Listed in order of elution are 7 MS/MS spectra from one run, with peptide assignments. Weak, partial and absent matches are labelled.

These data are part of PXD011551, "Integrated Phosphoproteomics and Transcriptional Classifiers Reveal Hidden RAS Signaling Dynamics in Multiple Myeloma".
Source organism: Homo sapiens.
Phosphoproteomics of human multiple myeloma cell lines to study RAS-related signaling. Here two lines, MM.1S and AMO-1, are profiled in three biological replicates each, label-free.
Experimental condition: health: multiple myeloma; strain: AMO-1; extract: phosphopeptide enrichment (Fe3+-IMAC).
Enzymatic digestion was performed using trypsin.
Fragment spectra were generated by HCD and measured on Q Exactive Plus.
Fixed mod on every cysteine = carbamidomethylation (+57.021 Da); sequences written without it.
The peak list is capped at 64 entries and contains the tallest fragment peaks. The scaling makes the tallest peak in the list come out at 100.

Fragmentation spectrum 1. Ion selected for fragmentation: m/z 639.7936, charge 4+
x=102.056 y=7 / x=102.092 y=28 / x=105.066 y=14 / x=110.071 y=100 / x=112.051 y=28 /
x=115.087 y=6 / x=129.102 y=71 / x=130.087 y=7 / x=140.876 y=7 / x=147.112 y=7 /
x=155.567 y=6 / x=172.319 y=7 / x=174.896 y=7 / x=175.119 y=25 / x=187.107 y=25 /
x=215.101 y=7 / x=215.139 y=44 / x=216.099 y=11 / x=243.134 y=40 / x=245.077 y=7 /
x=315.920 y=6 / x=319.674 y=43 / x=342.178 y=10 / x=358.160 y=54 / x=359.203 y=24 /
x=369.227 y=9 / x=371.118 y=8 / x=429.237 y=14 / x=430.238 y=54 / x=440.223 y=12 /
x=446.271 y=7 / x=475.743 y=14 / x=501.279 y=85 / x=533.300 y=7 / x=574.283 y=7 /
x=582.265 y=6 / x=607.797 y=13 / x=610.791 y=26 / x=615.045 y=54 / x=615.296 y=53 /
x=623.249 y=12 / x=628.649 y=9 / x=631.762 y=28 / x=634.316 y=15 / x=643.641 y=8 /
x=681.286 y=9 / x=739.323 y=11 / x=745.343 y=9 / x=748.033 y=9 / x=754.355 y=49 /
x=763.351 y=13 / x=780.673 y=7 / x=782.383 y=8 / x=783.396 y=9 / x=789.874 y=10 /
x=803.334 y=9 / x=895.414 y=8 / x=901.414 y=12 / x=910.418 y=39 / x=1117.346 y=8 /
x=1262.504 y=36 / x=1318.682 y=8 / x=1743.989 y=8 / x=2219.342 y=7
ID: SQGAGSS(ph)PRRPQGGSDAPSGHAAPSR with an M+1 precursor
ID confidence: 40%
Next best: S(ph)QGAGSSPRRPQGGSDAPSGHAAPSR with an M+1 precursor, 30%; SQGAGS(ph)SPRRPQGGSDAPSGHAAPSR with an M+1 precursor, 15%; SQGAGSSPRRPQGGS(ph)DAPSGHAAPSR with an M+1 precursor, 5%
Observed mass: 2555.145 Da (M+1 peak)
Fragment annotation for the first candidate:
x=102.056 y=7 [?] / x=102.092 y=28 [?] / x=105.066 y=14 [?] / x=110.071 y=100 [imm H] / x=112.051 y=28 [?] /
x=115.087 y=6 [?] / x=129.102 y=71 [?] / x=130.087 y=7 [?] / x=140.876 y=7 [?] / x=147.112 y=7 [?] /
x=155.567 y=6 [?] / x=172.319 y=7 [?] / x=174.896 y=7 [?] / x=175.119 y=25 [y1] / x=187.107 y=25 [?] /
x=215.101 y=7 [?] / x=215.139 y=44 [?] / x=216.099 y=11 [b2] / x=243.134 y=40 [?] / x=245.077 y=7 [?] /
x=315.920 y=6 [?] / x=319.674 y=43 [y6²⁺] / x=342.178 y=10 [y3-NH3] / x=358.160 y=54 [?] / x=359.203 y=24 [y3] /
x=369.227 y=9 [?] / x=371.118 y=8 [?] / x=429.237 y=14 [?] / x=430.238 y=54 [y4] / x=440.223 y=12 [y9²⁺] /
x=446.271 y=7 [?] / x=475.743 y=14 [y10²⁺] / x=501.279 y=85 [y5] / x=533.300 y=7 [?] / x=574.283 y=7 [?] /
x=582.265 y=6 [?] / x=607.797 y=13 [?] / x=610.791 y=26 [?] / x=615.045 y=54 [prec-H3PO4⁴⁺] / x=615.296 y=53 [prec-H3PO4⁴⁺ 13C] /
x=623.249 y=12 [?] / x=628.649 y=9 [?] / x=631.762 y=28 [?] / x=634.316 y=15 [y19³⁺] / x=643.641 y=8 [?] /
x=681.286 y=9 [?] / x=739.323 y=11 [?] / x=745.343 y=9 [?] / x=748.033 y=9 [?] / x=754.355 y=49 [b16-H3PO4²⁺] /
x=763.351 y=13 [?] / x=780.673 y=7 [?] / x=782.383 y=8 [y8] / x=783.396 y=9 [?] / x=789.874 y=10 [b17-H3PO4²⁺] /
x=803.334 y=9 [b16²⁺] / x=895.414 y=8 [?] / x=901.414 y=12 [?] / x=910.418 y=39 [b20-H3PO4²⁺] / x=1117.346 y=8 [?] /
x=1262.504 y=36 [?] / x=1318.682 y=8 [?] / x=1743.989 y=8 [?] / x=2219.342 y=7 [?]

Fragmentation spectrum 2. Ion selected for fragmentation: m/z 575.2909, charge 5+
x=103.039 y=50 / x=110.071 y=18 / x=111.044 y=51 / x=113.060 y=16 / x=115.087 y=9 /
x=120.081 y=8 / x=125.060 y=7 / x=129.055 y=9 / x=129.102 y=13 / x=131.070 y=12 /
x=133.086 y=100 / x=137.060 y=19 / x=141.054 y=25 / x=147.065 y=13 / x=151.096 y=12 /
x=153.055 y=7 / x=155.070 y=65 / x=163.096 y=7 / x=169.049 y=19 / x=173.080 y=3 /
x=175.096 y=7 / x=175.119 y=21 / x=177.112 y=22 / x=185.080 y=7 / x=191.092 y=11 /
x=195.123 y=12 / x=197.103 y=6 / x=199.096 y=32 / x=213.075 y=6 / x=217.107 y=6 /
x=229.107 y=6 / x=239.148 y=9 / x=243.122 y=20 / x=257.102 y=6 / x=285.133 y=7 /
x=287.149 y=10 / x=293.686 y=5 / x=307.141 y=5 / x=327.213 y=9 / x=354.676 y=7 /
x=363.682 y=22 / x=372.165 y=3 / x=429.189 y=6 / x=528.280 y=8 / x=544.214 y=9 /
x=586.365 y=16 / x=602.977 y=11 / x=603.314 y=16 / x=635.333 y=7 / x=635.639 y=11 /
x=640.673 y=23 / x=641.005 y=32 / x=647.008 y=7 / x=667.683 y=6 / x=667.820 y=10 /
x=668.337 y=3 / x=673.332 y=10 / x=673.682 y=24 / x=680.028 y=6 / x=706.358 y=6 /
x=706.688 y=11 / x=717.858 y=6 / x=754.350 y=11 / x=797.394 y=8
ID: GDFHSPIVLGRPPNTEDRES(ph)PSVKR with an M+2 precursor
ID confidence: 70%
Next best: something else, 30%
Observed mass: 2871.418 Da (M+2 peak)
Fragment annotation:
x=103.039 y=50 [?] / x=110.071 y=18 [imm H] / x=111.044 y=51 [?] / x=113.060 y=16 [?] / x=115.087 y=9 [?] /
x=120.081 y=8 [imm F] / x=125.060 y=7 [?] / x=129.055 y=9 [?] / x=129.102 y=13 [?] / x=131.070 y=12 [?] /
x=133.086 y=100 [?] / x=137.060 y=19 [?] / x=141.054 y=25 [?] / x=147.065 y=13 [?] / x=151.096 y=12 [?] /
x=153.055 y=7 [?] / x=155.070 y=65 [?] / x=163.096 y=7 [?] / x=169.049 y=19 [?] / x=173.080 y=3 [?] /
x=175.096 y=7 [?] / x=175.119 y=21 [y1] / x=177.112 y=22 [?] / x=185.080 y=7 [?] / x=191.092 y=11 [?] /
x=195.123 y=12 [?] / x=197.103 y=6 [?] / x=199.096 y=32 [?] / x=213.075 y=6 [?] / x=217.107 y=6 [?] /
x=229.107 y=6 [?] / x=239.148 y=9 [?] / x=243.122 y=20 [?] / x=257.102 y=6 [?] / x=285.133 y=7 [?] /
x=287.149 y=10 [?] / x=293.686 y=5 [y5²⁺] / x=307.141 y=5 [?] / x=327.213 y=9 [?] / x=354.676 y=7 [?] /
x=363.682 y=22 [?] / x=372.165 y=3 [?] / x=429.189 y=6 [?] / x=528.280 y=8 [y9-H3PO4²⁺] / x=544.214 y=9 [b5] /
x=586.365 y=16 [y5] / x=602.977 y=11 [?] / x=603.314 y=16 [?] / x=635.333 y=7 [?] / x=635.639 y=11 [y16³⁺] /
x=640.673 y=23 [?] / x=641.005 y=32 [?] / x=647.008 y=7 [?] / x=667.683 y=6 [?] / x=667.820 y=10 [?] /
x=668.337 y=3 [?] / x=673.332 y=10 [y17³⁺] / x=673.682 y=24 [?] / x=680.028 y=6 [?] / x=706.358 y=6 [y18³⁺] /
x=706.688 y=11 [b19³⁺] / x=717.858 y=6 [?] / x=754.350 y=11 [b7] / x=797.394 y=8 [y14-H3PO4²⁺]

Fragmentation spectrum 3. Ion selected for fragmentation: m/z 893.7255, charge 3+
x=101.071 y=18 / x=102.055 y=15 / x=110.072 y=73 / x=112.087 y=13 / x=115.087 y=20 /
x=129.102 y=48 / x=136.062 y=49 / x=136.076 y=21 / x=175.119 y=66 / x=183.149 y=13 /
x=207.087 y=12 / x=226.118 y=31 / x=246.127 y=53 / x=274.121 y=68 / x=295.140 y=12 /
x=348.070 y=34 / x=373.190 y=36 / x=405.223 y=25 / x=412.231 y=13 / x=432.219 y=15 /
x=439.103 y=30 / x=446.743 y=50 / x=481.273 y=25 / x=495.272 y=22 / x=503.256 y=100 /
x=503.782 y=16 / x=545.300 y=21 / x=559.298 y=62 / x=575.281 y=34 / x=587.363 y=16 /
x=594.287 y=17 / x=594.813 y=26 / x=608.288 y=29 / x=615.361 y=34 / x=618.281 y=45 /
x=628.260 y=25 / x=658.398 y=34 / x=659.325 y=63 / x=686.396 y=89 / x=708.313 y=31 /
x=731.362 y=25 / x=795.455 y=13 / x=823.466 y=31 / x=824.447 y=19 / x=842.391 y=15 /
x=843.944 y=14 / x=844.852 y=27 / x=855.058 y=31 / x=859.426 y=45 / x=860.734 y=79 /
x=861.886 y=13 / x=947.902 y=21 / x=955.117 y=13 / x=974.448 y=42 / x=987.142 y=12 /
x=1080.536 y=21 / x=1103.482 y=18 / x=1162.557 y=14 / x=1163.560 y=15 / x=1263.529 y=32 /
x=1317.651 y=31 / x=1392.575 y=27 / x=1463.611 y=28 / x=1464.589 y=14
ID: RTFPLAHS(ph)PQAECEDQLDAQER with an M+1 precursor
ID confidence: 99%
Elemental formula: C108H169N34O42PS | Monoisotopic mass: 2677.1592 Da | Share of listed intensity explained: 60% | Observed mass: 2678.155 Da (M+1 peak)
Fragment annotation:
x=101.071 y=18 [imm Q] / x=102.055 y=15 [imm E] / x=110.072 y=73 [imm H] / x=112.087 y=13 [imm R-NH3] / x=115.087 y=20 [?] /
x=129.102 y=48 [?] / x=136.062 y=49 [?] / x=136.076 y=21 [?] / x=175.119 y=66 [y1] / x=183.149 y=13 [?] /
x=207.087 y=12 [?] / x=226.118 y=31 [internal-PQ] / x=246.127 y=53 [?] / x=274.121 y=68 [?] / x=295.140 y=12 [?] /
x=348.070 y=34 [?] / x=373.190 y=36 [?] / x=405.223 y=25 [b3] / x=412.231 y=13 [b7²⁺] / x=432.219 y=15 [y3] /
x=439.103 y=30 [?] / x=446.743 y=50 [b8-H3PO4²⁺] / x=481.273 y=25 [?] / x=495.272 y=22 [b9-H3PO4²⁺] / x=503.256 y=100 [y4] /
x=503.782 y=16 [?] / x=545.300 y=21 [?] / x=559.298 y=62 [b10-H3PO4²⁺] / x=575.281 y=34 [?] / x=587.363 y=16 [a5] /
x=594.287 y=17 [?] / x=594.813 y=26 [b11-H3PO4²⁺] / x=608.288 y=29 [b10²⁺] / x=615.361 y=34 [b5] / x=618.281 y=45 [y5] /
x=628.260 y=25 [?] / x=658.398 y=34 [a6] / x=659.325 y=63 [?] / x=686.396 y=89 [b6] / x=708.313 y=31 [?] /
x=731.362 y=25 [y6] / x=795.455 y=13 [?] / x=823.466 y=31 [b7] / x=824.447 y=19 [?] / x=842.391 y=15 [y7-NH3] /
x=843.944 y=14 [?] / x=844.852 y=27 [y14²⁺] / x=855.058 y=31 [?] / x=859.426 y=45 [y7] / x=860.734 y=79 [prec-H3PO4³⁺] /
x=861.886 y=13 [?] / x=947.902 y=21 [y16-H3PO4²⁺] / x=955.117 y=13 [?] / x=974.448 y=42 [y8] / x=987.142 y=12 [?] /
x=1080.536 y=21 [?] / x=1103.482 y=18 [y9] / x=1162.557 y=14 [?] / x=1163.560 y=15 [?] / x=1263.529 y=32 [y10] /
x=1317.651 y=31 [b12-H3PO4] / x=1392.575 y=27 [y11] / x=1463.611 y=28 [y12] / x=1464.589 y=14 [?]

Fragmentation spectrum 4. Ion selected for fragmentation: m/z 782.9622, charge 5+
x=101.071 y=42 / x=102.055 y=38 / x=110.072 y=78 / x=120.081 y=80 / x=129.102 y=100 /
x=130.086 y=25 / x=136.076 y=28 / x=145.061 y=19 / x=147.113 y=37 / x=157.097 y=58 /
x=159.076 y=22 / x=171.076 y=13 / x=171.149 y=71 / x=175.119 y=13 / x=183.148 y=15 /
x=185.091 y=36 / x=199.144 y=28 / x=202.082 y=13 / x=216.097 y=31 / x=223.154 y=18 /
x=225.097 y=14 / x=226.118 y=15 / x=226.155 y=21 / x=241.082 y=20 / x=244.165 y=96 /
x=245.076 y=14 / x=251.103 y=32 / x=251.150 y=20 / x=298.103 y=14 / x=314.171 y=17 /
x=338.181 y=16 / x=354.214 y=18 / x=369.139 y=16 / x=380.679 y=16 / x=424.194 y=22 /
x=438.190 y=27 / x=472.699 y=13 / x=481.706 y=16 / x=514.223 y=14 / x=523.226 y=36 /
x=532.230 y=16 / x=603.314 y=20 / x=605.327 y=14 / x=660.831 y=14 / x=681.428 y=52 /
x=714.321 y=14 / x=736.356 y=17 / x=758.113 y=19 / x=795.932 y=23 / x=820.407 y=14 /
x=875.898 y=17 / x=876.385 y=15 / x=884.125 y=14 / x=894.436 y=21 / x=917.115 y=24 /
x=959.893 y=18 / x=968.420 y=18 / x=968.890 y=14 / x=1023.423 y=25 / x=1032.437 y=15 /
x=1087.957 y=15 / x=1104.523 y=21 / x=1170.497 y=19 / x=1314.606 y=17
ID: SPQNSHSHST(ph)PSSSVRPNSPS(ph)PTALAFGDHPIVQPK with an M+2 precursor
ID confidence: 15%
Next best: SPQNSHSHST(ph)PSSSVRPNS(ph)PSPTALAFGDHPIVQPK with an M+2 precursor, 15%; SPQNSHSHSTPSSSVRPNS(ph)PS(ph)PTALAFGDHPIVQPK with an M+2 precursor, 10%; SPQNSHSHS(ph)TPSSSVRPNSPS(ph)PTALAFGDHPIVQPK with an M+2 precursor, 5%; something else, 55%
Observed mass: 3909.775 Da (M+2 peak)
Fragment annotation for the first candidate:
x=101.071 y=42 [imm Q] / x=102.055 y=38 [?] / x=110.072 y=78 [imm H] / x=120.081 y=80 [imm F] / x=129.102 y=100 [y1-H2O] /
x=130.086 y=25 [y1-NH3] / x=136.076 y=28 [?] / x=145.061 y=19 [?] / x=147.113 y=37 [y1] / x=157.097 y=58 [a2] /
x=159.076 y=22 [?] / x=171.076 y=13 [?] / x=171.149 y=71 [?] / x=175.119 y=13 [?] / x=183.148 y=15 [?] /
x=185.091 y=36 [b2] / x=199.144 y=28 [?] / x=202.082 y=13 [?] / x=216.097 y=31 [?] / x=223.154 y=18 [?] /
x=225.097 y=14 [?] / x=226.118 y=15 [?] / x=226.155 y=21 [y2-H2O] / x=241.082 y=20 [?] / x=244.165 y=96 [y2] /
x=245.076 y=14 [?] / x=251.103 y=32 [?] / x=251.150 y=20 [?] / x=298.103 y=14 [?] / x=314.171 y=17 [?] /
x=338.181 y=16 [?] / x=354.214 y=18 [y3-H2O] / x=369.139 y=16 [?] / x=380.679 y=16 [?] / x=424.194 y=22 [?] /
x=438.190 y=27 [b8²⁺] / x=472.699 y=13 [b9-H2O²⁺] / x=481.706 y=16 [b9²⁺] / x=514.223 y=14 [b5] / x=523.226 y=36 [b10-H3PO4²⁺] /
x=532.230 y=16 [?] / x=603.314 y=20 [?] / x=605.327 y=14 [?] / x=660.831 y=14 [?] / x=681.428 y=52 [y6] /
x=714.321 y=14 [?] / x=736.356 y=17 [?] / x=758.113 y=19 [?] / x=795.932 y=23 [y15²⁺] / x=820.407 y=14 [?] /
x=875.898 y=17 [?] / x=876.385 y=15 [?] / x=884.125 y=14 [?] / x=894.436 y=21 [?] / x=917.115 y=24 [?] /
x=959.893 y=18 [?] / x=968.420 y=18 [?] / x=968.890 y=14 [?] / x=1023.423 y=25 [?] / x=1032.437 y=15 [?] /
x=1087.957 y=15 [?] / x=1104.523 y=21 [?] / x=1170.497 y=19 [?] / x=1314.606 y=17 [?]

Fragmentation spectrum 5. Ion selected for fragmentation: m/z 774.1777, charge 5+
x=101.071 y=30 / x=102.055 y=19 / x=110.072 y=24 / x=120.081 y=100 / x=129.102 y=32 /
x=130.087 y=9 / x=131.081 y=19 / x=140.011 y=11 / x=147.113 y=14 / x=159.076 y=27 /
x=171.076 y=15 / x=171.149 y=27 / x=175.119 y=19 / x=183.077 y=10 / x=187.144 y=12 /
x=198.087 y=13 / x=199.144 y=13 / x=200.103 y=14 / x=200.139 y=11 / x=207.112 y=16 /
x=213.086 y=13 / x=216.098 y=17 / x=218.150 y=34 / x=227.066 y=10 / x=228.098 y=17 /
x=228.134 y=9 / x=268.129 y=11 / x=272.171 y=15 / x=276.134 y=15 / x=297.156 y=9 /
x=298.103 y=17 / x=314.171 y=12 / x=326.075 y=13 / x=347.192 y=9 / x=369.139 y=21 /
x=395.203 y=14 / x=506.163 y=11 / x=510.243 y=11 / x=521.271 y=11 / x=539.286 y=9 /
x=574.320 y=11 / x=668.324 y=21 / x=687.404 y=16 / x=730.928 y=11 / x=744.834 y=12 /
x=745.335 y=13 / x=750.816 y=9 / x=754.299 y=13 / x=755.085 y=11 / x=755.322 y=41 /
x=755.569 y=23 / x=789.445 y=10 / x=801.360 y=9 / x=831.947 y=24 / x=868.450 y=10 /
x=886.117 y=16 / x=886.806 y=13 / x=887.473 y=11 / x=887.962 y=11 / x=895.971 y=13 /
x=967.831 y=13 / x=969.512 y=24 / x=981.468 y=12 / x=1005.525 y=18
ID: SAS(ph)PTIEAQGTSPAHDNIAFQDSTSKDKTILNLEAK with an M+1 precursor
ID confidence: 80%
Next best: something else, 20%
Observed mass: 3865.852 Da (M+1 peak)
Fragment annotation:
x=101.071 y=30 [imm Q] / x=102.055 y=19 [imm E] / x=110.072 y=24 [imm H] / x=120.081 y=100 [imm F] / x=129.102 y=32 [y1-H2O] /
x=130.087 y=9 [y1-NH3] / x=131.081 y=19 [a2] / x=140.011 y=11 [?] / x=147.113 y=14 [y1] / x=159.076 y=27 [b2] /
x=171.076 y=15 [?] / x=171.149 y=27 [?] / x=175.119 y=19 [?] / x=183.077 y=10 [?] / x=187.144 y=12 [?] /
x=198.087 y=13 [?] / x=199.144 y=13 [?] / x=200.103 y=14 [internal-AQ] / x=200.139 y=11 [y2-H2O] / x=207.112 y=16 [?] /
x=213.086 y=13 [?] / x=216.098 y=17 [?] / x=218.150 y=34 [y2] / x=227.066 y=10 [?] / x=228.098 y=17 [b3-H3PO4] /
x=228.134 y=9 [internal-NI] / x=268.129 y=11 [?] / x=272.171 y=15 [?] / x=276.134 y=15 [internal-FQ] / x=297.156 y=9 [?] /
x=298.103 y=17 [?] / x=314.171 y=12 [internal-IEA] / x=326.075 y=13 [b3] / x=347.192 y=9 [y3] / x=369.139 y=21 [?] /
x=395.203 y=14 [?] / x=506.163 y=11 [b5-H2O] / x=510.243 y=11 [?] / x=521.271 y=11 [?] / x=539.286 y=9 [b6-H3PO4] /
x=574.320 y=11 [y5] / x=668.324 y=21 [b7-H3PO4] / x=687.404 y=16 [y6] / x=730.928 y=11 [?] / x=744.834 y=12 [?] /
x=745.335 y=13 [?] / x=750.816 y=9 [?] / x=754.299 y=13 [?] / x=755.085 y=11 [?] / x=755.322 y=41 [?] /
x=755.569 y=23 [?] / x=789.445 y=10 [?] / x=801.360 y=9 [?] / x=831.947 y=24 [y15²⁺] / x=868.450 y=10 [?] /
x=886.117 y=16 [y24³⁺] / x=886.806 y=13 [?] / x=887.473 y=11 [y16-NH3²⁺] / x=887.962 y=11 [?] / x=895.971 y=13 [y16²⁺] /
x=967.831 y=13 [y27³⁺] / x=969.512 y=24 [y17²⁺] / x=981.468 y=12 [?] / x=1005.525 y=18 [?]

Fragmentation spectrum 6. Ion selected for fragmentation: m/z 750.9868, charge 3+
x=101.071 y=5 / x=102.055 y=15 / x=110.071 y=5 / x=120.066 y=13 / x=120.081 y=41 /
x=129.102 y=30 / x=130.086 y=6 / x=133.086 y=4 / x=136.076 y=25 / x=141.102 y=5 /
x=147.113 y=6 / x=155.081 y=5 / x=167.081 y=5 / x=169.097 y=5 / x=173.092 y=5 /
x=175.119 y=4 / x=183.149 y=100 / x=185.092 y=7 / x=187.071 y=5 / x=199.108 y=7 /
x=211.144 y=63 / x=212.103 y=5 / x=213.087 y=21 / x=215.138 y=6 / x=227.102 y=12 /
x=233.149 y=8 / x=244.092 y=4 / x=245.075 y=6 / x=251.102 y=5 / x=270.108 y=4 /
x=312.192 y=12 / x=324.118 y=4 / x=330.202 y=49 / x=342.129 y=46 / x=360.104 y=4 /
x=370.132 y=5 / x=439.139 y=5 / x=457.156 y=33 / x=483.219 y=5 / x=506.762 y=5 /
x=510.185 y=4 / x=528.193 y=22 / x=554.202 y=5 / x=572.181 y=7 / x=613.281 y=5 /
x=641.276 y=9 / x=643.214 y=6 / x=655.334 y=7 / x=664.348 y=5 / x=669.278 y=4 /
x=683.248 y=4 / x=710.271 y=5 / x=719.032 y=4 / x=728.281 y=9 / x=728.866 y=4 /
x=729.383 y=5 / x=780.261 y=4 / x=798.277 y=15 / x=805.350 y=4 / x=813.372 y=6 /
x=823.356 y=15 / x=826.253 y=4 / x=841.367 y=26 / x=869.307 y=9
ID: ATGEGGAS(ph)DLPEDPDEDAIPIT with an M+1 precursor
ID confidence: 85%
Next best: something else, 15%
Elemental formula: C90H141N22O43P | Monoisotopic mass: 2248.9260 Da | Share of listed intensity explained: 20% | Observed mass: 2249.939 Da (M+1 peak)
Fragment annotation:
x=101.071 y=5 [?] / x=102.055 y=15 [y1-H2O] / x=110.071 y=5 [?] / x=120.066 y=13 [y1] / x=120.081 y=41 [?] /
x=129.102 y=30 [?] / x=130.086 y=6 [?] / x=133.086 y=4 [?] / x=136.076 y=25 [?] / x=141.102 y=5 [?] /
x=147.113 y=6 [?] / x=155.081 y=5 [b2-H2O] / x=167.081 y=5 [?] / x=169.097 y=5 [?] / x=173.092 y=5 [b2] /
x=175.119 y=4 [?] / x=183.149 y=100 [?] / x=185.092 y=7 [?] / x=187.071 y=5 [?] / x=199.108 y=7 [?] /
x=211.144 y=63 [?] / x=212.103 y=5 [b3-H2O] / x=213.087 y=21 [?] / x=215.138 y=6 [y2-H2O] / x=227.102 y=12 [?] /
x=233.149 y=8 [y2] / x=244.092 y=4 [?] / x=245.075 y=6 [?] / x=251.102 y=5 [?] / x=270.108 y=4 [?] /
x=312.192 y=12 [y3-H2O] / x=324.118 y=4 [?] / x=330.202 y=49 [y3] / x=342.129 y=46 [?] / x=360.104 y=4 [?] /
x=370.132 y=5 [?] / x=439.139 y=5 [?] / x=457.156 y=33 [?] / x=483.219 y=5 [?] / x=506.762 y=5 [?] /
x=510.185 y=4 [?] / x=528.193 y=22 [?] / x=554.202 y=5 [?] / x=572.181 y=7 [?] / x=613.281 y=5 [?] /
x=641.276 y=9 [?] / x=643.214 y=6 [?] / x=655.334 y=7 [?] / x=664.348 y=5 [?] / x=669.278 y=4 [?] /
x=683.248 y=4 [?] / x=710.271 y=5 [?] / x=719.032 y=4 [?] / x=728.281 y=9 [b9-H3PO4] / x=728.866 y=4 [?] /
x=729.383 y=5 [?] / x=780.261 y=4 [?] / x=798.277 y=15 [?] / x=805.350 y=4 [?] / x=813.372 y=6 [?] /
x=823.356 y=15 [?] / x=826.253 y=4 [b9] / x=841.367 y=26 [b10-H3PO4] / x=869.307 y=9 [?]

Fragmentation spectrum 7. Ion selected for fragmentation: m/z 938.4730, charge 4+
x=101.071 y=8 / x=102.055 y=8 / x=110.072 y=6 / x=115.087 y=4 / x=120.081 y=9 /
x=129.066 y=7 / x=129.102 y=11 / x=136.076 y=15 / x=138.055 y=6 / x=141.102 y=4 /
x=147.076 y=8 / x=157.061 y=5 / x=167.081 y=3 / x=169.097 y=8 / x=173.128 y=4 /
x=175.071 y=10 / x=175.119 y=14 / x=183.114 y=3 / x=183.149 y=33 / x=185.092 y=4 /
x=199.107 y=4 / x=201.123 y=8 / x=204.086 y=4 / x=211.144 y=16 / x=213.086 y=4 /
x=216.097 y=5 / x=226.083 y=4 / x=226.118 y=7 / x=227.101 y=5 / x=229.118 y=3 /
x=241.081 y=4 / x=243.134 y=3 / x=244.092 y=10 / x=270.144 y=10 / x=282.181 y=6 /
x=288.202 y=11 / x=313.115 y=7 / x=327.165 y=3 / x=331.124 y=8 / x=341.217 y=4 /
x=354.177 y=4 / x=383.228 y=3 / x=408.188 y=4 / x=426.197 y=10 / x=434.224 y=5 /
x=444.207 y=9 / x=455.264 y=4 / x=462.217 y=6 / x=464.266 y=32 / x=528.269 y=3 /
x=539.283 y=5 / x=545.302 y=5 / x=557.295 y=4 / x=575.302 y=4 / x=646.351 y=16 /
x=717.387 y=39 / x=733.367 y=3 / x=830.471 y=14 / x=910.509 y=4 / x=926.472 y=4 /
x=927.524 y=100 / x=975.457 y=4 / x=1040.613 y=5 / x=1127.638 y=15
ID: SSSSLLAS(ph)PGHISVKEPT(ph)PSIASDISLPIATQELR with an M+2 precursor
ID confidence: 15%
Next best: SSSSLLASPGHIS(ph)VKEPT(ph)PSIASDISLPIATQELR with an M+2 precursor, 10%; SSSSLLASPGHISVKEPT(ph)PSIAS(ph)DISLPIATQELR with an M+2 precursor, 10%; SSSSLLASPGHISVKEPT(ph)PS(ph)IASDISLPIATQELR with an M+2 precursor, 10%; something else, 55%
Observed mass: 3749.863 Da (M+2 peak)
Fragment annotation for the first candidate:
x=101.071 y=8 [imm Q] / x=102.055 y=8 [imm E] / x=110.072 y=6 [imm H] / x=115.087 y=4 [?] / x=120.081 y=9 [?] /
x=129.066 y=7 [?] / x=129.102 y=11 [?] / x=136.076 y=15 [?] / x=138.055 y=6 [?] / x=141.102 y=4 [?] /
x=147.076 y=8 [a2] / x=157.061 y=5 [b2-H2O] / x=167.081 y=3 [internal-PS-H2O] / x=169.097 y=8 [?] / x=173.128 y=4 [internal-SL-CO] /
x=175.071 y=10 [b2] / x=175.119 y=14 [y1] / x=183.114 y=3 [internal-SL-H2O] / x=183.149 y=33 [internal-LP-CO] / x=185.092 y=4 [internal-PS] /
x=199.107 y=4 [internal-EP-CO] / x=201.123 y=8 [internal-SL] / x=204.086 y=4 [?] / x=211.144 y=16 [internal-LP] / x=213.086 y=4 [?] /
x=216.097 y=5 [?] / x=226.083 y=4 [?] / x=226.118 y=7 [?] / x=227.101 y=5 [internal-EP] / x=229.118 y=3 [internal-DI] /
x=241.081 y=4 [?] / x=243.134 y=3 [internal-EL] / x=244.092 y=10 [b3-H2O] / x=270.144 y=10 [?] / x=282.181 y=6 [internal-PIA] /
x=288.202 y=11 [y2] / x=313.115 y=7 [?] / x=327.165 y=3 [?] / x=331.124 y=8 [b4-H2O] / x=341.217 y=4 [?] /
x=354.177 y=4 [?] / x=383.228 y=3 [internal-PIAT] / x=408.188 y=4 [?] / x=426.197 y=10 [?] / x=434.224 y=5 [a5] /
x=444.207 y=9 [b5-H2O] / x=455.264 y=4 [y8-H2O²⁺] / x=462.217 y=6 [b5] / x=464.266 y=32 [y8²⁺] / x=528.269 y=3 [?] /
x=539.283 y=5 [?] / x=545.302 y=5 [y4] / x=557.295 y=4 [b6-H2O] / x=575.302 y=4 [b6] / x=646.351 y=16 [?] /
x=717.387 y=39 [y6] / x=733.367 y=3 [?] / x=830.471 y=14 [y7] / x=910.509 y=4 [?] / x=926.472 y=4 [?] /
x=927.524 y=100 [y8] / x=975.457 y=4 [?] / x=1040.613 y=5 [y9] / x=1127.638 y=15 [y10]